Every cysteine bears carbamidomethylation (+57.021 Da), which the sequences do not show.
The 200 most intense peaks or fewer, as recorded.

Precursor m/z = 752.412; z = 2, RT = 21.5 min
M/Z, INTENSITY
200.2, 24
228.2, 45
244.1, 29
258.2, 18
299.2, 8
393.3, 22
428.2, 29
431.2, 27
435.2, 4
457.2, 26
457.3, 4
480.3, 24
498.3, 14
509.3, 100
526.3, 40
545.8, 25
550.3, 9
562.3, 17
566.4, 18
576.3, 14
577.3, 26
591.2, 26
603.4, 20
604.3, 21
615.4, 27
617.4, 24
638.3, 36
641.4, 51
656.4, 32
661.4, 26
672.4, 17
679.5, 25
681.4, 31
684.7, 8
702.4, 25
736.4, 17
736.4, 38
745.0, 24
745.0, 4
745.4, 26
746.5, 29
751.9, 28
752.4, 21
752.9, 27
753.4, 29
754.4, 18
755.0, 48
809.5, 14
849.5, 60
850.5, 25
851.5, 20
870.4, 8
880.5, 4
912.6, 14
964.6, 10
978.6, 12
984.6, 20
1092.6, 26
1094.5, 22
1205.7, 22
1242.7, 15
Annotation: 566.4 -> y4, 679.5 -> y5, 736.4 -> y6, 849.5 -> y7, 978.6 -> y8, 1092.6 -> y9, 1205.7 -> y10, 603.4 -> y10++, 228.2 -> b2, 299.2 -> b3, 526.3 -> b5, 661.4 -> y5-H2O, 509.3 -> b5-NH3, 638.3 -> b6-NH3, 200.2 -> a2, 498.3 -> a5, 850.5 -> y7 isotope
Proposed sequence: NIAINEIGLYDLR
Estimated probability: 99%
Molecular formula: C67H110N18O21; Calculated monoisotopic mass: 1502.8093 Da; Source protein: Metal resistance protein YCF1 (YCF1, P39109); Protein's organism: Saccharomyces cerevisiae; Precursor neutral mass: 1502.809 Da; Specificity: one end was not made by the enzyme

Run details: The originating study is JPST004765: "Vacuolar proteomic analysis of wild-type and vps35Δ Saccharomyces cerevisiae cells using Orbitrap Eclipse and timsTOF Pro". Material from Saccharomyces cerevisiae was analysed. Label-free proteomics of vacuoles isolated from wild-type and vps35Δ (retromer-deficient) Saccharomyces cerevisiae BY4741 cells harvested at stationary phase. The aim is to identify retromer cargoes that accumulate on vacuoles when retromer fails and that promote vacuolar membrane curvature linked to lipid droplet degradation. Digestion enzyme: trypsin. Fragment tolerance: 0.5 m/z.